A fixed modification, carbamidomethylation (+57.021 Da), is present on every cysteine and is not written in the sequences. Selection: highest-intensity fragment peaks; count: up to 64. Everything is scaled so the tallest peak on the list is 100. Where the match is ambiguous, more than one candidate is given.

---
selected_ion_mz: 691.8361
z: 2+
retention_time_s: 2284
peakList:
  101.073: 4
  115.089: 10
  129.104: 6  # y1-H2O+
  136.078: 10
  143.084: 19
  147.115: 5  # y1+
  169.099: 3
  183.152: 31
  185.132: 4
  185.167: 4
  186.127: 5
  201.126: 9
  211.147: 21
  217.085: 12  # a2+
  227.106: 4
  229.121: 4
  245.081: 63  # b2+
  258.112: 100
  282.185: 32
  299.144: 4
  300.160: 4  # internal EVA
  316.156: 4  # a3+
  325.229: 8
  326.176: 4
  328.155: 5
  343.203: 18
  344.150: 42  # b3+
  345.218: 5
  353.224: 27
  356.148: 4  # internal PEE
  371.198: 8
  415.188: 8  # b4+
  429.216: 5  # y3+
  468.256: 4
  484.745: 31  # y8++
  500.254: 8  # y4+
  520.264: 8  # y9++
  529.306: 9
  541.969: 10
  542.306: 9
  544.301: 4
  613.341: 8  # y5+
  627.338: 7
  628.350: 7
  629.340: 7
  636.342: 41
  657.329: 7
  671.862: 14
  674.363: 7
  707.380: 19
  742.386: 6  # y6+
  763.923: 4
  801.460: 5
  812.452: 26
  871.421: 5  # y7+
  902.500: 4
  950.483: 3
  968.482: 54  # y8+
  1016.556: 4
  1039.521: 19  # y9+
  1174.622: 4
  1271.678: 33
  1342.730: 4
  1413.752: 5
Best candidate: DEVAPEELAH(+15.99)EK
Confidence: 75%

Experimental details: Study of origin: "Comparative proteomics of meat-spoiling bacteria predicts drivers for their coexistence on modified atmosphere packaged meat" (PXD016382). Sample details: material: bacterial cells; medium: meat simulation medium; time: exponential growth phase. The proteins were cleaved with trypsin. Acquired on Q Exactive HF-X with HCD.